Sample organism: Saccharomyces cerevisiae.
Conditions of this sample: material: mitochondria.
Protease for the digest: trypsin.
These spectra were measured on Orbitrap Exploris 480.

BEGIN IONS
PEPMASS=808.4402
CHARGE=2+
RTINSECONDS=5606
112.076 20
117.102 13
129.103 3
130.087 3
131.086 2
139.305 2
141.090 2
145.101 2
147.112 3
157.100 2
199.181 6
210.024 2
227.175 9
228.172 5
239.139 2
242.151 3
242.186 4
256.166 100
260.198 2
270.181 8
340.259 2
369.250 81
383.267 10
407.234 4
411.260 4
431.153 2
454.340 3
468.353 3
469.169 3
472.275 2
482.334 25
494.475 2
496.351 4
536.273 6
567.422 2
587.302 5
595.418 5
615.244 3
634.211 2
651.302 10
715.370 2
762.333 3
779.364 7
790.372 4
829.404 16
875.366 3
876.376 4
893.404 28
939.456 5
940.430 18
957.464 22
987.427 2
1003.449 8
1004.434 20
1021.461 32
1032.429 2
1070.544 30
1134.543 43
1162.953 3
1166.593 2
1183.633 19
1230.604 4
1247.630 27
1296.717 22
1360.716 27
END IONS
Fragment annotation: [(129.103, "y1-H2O"), (130.087, "y1-NH3"), (147.112, "y1"), (199.181, "int(LL-CO)"), (227.175, "int(LL)"), (228.172, "a2"), (239.139, "b2-NH3"), (242.151, "int(IQ)"), (242.186, "y2-H2O"), (256.166, "b2"), (260.198, "y2"), (270.181, "int(K(fo)L)"), (340.259, "int(LLI)"), (369.250, "b3"), (383.267, "int(K(fo)LL)"), (407.234, "y3"), (454.340, "a4"), (472.275, "y4-CH4SO"), (482.334, "b4"), (496.351, "int(K(fo)LLI)"), (536.273, "y4"), (567.422, "a5"), (587.302, "y5-CH4SO"), (595.418, "b5"), (651.302, "y5"), (762.333, "y6-NH3"), (779.364, "y6"), (829.404, "y7-CH4SO"), (876.376, "y7-NH3"), (893.404, "y7"), (957.464, "y8-CH4SO"), (1003.449, "y8-H2O"), (1004.434, "y8-NH3"), (1021.461, "y8"), (1070.544, "y9-CH4SO"), (1134.543, "y9"), (1183.633, "y10-CH4SO"), (1230.604, "y10-NH3"), (1247.630, "y10"), (1296.717, "y11-CH4SO"), (1360.716, "y11")]
Sequences that fit:
1. VK(fo)LLIQNQDEM(ox)LK	0.70
2. (fo)-VKLLIQNQDEM(ox)LK	0.10
3. (fo)-VKILIQNQDEM(ox)IK	0.10
Measured neutral mass: 1614.866 Da